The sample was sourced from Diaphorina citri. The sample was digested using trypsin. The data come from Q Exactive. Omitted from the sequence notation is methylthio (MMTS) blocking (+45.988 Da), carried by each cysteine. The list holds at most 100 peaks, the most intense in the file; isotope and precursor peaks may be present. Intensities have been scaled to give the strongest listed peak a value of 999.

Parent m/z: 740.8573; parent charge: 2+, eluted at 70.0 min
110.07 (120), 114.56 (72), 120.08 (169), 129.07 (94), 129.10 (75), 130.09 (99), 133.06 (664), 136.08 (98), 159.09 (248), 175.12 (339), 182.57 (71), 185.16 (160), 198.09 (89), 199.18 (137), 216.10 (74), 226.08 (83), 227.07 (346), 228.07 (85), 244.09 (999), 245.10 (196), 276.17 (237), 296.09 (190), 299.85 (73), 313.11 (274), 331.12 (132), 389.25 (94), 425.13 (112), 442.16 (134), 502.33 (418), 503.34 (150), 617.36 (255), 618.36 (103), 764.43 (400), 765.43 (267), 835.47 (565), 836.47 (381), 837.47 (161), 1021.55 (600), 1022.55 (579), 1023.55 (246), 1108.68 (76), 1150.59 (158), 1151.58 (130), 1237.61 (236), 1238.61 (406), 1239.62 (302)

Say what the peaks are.
175.12 = y(1), 276.17 = y(2), 389.25 = y(3), 502.33 = y(4), 617.36 = y(5), 764.43 = y(6), 835.47 = y(7), 1021.55 = y(8), 1150.59 = y(9), 1237.61 = y(10), 244.09 = b(2), 331.12 = b(3), 226.08 = b(2)-H2O, 227.07 = b(2)-NH3, 313.11 = b(3)-H2O, 442.16 = b(4)-H2O, 216.10 = a(2), 120.08 = immonium F, 159.09 = immonium W, 228.07 = b(2)-NH3 13C, 245.10 = b(2) 13C, 503.34 = y(4) 13C, 618.36 = y(5) 13C, 765.43 = y(6) 13C, 836.47 = y(7) 13C, 837.47 = y(7) 13C2, 1022.55 = y(8) 13C, 1023.55 = y(8) 13C2, 1151.58 = y(9) 13C

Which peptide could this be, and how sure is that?
#1 DQSEWAFDLITR, secure, 99%

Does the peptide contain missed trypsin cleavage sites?
There are none.

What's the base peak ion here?
The peak at m/z 244.09 is the ion b(2), which here means the first 2 residues (DQ), charge 1+.